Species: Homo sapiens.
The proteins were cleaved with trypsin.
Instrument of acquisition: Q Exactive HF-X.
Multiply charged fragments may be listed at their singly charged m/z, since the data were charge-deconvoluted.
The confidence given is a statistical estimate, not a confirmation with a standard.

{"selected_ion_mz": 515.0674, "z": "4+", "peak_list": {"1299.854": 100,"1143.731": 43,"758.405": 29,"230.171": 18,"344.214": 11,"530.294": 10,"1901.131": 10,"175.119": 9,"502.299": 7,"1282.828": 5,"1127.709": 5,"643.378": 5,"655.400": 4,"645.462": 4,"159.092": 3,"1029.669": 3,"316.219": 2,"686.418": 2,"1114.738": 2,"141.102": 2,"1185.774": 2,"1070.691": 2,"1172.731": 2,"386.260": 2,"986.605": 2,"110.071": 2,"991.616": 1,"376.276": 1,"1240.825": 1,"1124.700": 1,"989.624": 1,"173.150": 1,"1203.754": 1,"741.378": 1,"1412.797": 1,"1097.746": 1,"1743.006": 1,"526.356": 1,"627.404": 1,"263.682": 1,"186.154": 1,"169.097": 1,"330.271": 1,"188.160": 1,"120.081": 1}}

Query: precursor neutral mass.
Evaluating 4 × (m/z − 1.00728) gives 2056.240 Da.

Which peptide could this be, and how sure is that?
(+229.16)-NWLDPAK(+229.16)EIK(+229.16)R
How sure: 0.99

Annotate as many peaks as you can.
- int. PA-CO, 141.102
- imm(W), 159.092
- int. PA, 169.097
- y1, 175.119
- tag ion, 230.171
- a1, 316.219
- b1, 344.214
- a2, 502.299
- int. PAK(+229.16), 526.356
- b2, 530.294
- b3, 643.378
- y3, 645.462
- int. PAK(+229.16)E, 655.400
- prec+++, 686.418
- b4-NH3, 741.378
- b4, 758.405
- y5-NH3, 1114.738
- y6-NH3, 1185.774
- y7-NH3, 1282.828
- y7, 1299.854
- b8, 1412.797

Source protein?
Band 4.1-like protein 2 (EPB41L2, O43491), residues 271 to 281.

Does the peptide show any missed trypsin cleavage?
Yes, 2; the enzyme did not cut after K7 and K10.

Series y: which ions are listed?
y1, y3 and y7.

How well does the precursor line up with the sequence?
Theoretical m/z = 515.0673, thus error = +0.2 ppm.